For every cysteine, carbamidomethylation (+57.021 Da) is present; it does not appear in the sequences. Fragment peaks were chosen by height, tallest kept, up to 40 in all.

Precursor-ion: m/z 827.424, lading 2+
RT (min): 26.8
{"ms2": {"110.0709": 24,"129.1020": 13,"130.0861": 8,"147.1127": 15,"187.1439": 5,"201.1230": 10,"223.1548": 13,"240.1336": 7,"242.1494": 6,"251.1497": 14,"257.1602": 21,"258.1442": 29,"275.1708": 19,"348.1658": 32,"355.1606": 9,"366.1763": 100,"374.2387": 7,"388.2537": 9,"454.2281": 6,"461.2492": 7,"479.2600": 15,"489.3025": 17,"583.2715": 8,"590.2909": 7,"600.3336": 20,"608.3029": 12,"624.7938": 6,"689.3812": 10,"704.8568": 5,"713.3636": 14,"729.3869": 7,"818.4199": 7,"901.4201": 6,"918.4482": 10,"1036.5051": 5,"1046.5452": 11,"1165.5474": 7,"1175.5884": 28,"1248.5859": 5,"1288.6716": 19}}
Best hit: EVHIEKNDAETLQK (99%)
Modified residues: none; Formula: C70H116N20O26; Calculated monoisotopic mass: 1652.8370 Da; Explained intensity: 93%; Cleavages seen: 11 of 13; Protein: Condensin complex subunit 3 (NCAPG, Q9BPX3); Position in protein: 546-559; Taxon: Homo sapiens; Measured neutral mass: 1652.833 Da; Order not fixed by the main ion series: E1-V2, N7-D8
Peak labels: 147.1127 -> y1, 275.1708 -> y2, 388.2537 -> y3, 489.3025 -> y4, 689.3812 -> y6, 918.4482 -> y8, 1046.5452 -> y9, 1175.5884 -> y10, 1288.6716 -> y11, 713.3636 -> y12^2, 366.1763 -> b3, 479.2600 -> b4, 608.3029 -> b5, 1036.5051 -> b9, 1165.5474 -> b10, 583.2715 -> b10^2, 129.1020 -> y1-H2O, 130.0861 -> y1-NH3, 257.1602 -> y2-H2O, 258.1442 -> y2-NH3, 600.3336 -> y5-H2O, 901.4201 -> y8-NH3, 704.8568 -> y12-NH3^2, 348.1658 -> b3-H2O, 461.2492 -> b4-H2O, 590.2909 -> b5-H2O, 1248.5859 -> b11-H2O, 624.7938 -> b11-H2O^2, 201.1230 -> a2, 818.4199 -> p-H2O^2, 223.1548 -> internal HI-CO, 242.1494 -> internal LQ, 251.1497 -> internal HI, 110.0709 -> H immonium

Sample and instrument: Sample from Homo sapiens. Sample details: clinical group: histologically normal; time: adult; material: testis; extract: basic reversed-phase peptide fractionation; method: basic reversed-phase fractionation, LTQ Orbitrap Elite; fraction: 13. The protease here was trypsin. The data were collected using HCD fragmentation.